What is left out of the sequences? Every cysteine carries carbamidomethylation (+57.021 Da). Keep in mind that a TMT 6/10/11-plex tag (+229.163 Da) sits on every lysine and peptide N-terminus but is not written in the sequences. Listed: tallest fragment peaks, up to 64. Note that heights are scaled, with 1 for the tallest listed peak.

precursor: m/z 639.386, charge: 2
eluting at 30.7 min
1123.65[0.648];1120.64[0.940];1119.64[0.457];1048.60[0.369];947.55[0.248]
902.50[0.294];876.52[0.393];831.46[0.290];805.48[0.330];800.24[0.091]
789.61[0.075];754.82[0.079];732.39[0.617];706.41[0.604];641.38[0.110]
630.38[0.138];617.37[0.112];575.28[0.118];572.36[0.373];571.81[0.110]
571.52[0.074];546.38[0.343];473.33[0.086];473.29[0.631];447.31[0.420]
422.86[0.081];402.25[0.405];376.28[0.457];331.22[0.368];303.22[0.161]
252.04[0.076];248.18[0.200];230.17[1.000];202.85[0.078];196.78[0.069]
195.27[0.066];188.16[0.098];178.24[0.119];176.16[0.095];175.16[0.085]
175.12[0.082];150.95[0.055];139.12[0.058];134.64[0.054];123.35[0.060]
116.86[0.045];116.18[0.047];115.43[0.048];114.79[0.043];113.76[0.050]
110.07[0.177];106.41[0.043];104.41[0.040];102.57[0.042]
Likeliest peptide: TAAVCVAK, 99%
Modifications: only the fixed ones
Formula: C50[13C]8H102N12[15N]2O15S
Calculated mass: 1276.7579 Da
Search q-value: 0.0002
Order not fixed by the main ion series: none
Peak identities:
230.17 → tag ion
303.22 → a(1)
331.22 → b(1)
376.28 → y(1)
402.25 → b(2)
447.31 → y(2)
473.29 → b(3)
546.38 → y(3)
572.36 → b(4)
630.38 → precursor-H2O^2
706.41 → y(4)
732.39 → b(5)
805.48 → y(5)
831.46 → b(6)
876.52 → y(6)
902.50 → b(7)
947.55 → y(7)

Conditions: The sample originates from Felis catus. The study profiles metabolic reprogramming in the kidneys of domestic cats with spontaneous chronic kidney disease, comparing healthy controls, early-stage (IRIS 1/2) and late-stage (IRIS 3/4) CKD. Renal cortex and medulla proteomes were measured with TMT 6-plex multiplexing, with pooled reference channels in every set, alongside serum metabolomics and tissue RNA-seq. The sample: material: kidney medulla. The peptides come from proteins digested with trypsin. Measured on Orbitrap Fusion Lumos.